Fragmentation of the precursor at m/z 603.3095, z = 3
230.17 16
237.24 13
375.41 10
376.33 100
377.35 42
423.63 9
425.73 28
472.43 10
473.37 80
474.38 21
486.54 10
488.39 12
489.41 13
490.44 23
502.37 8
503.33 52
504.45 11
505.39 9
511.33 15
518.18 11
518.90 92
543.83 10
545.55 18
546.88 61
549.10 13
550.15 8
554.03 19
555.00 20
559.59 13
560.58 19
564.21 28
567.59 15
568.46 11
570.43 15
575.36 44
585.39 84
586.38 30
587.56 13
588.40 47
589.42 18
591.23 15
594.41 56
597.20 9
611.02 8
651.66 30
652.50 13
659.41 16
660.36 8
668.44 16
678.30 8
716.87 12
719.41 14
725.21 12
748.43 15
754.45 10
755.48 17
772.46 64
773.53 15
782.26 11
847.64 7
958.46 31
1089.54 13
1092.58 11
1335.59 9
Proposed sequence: MNTLQAIWMMDPK[TMT6plex]
Confidence in the match: confident, 99%
Precursor error: +1.8 ppm; Cleavages seen: 8 of 12; Organism: Homo sapiens; Neutral mass: 1806.907 Da; Residues whose order the peaks leave open: M1-N2, T3-A6
Ions assigned: 376.33: y_1; 518.90: y_6(2+); 473.37: y_2; 772.46: b_7; 588.40: y_3; 575.36: y_7(2+); 958.46: b_8; 425.73: y_5(2+); 474.38: y_2 13C; 589.42: y_3 13C; 545.55: b_9(2+); 659.41: b_6; 668.44: b_11(2+); 773.53: b_7 13C; 570.43: y_3-H2O; 719.41: y_4; 1089.54: b_9; 237.24: y_2(2+); 716.87: b_12(2+); 782.26: y_11(2+); 754.45: b_7-H2O; 1335.59: b_11; 611.02: y_8(2+) or b_10(2+); 660.36: b_6 13C

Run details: The material is from Homo sapiens. Digestion: trypsin. Run on Orbitrap Fusion Lumos, fragmented with CID. The fragment scans are low resolution (about ±0.5 m/z).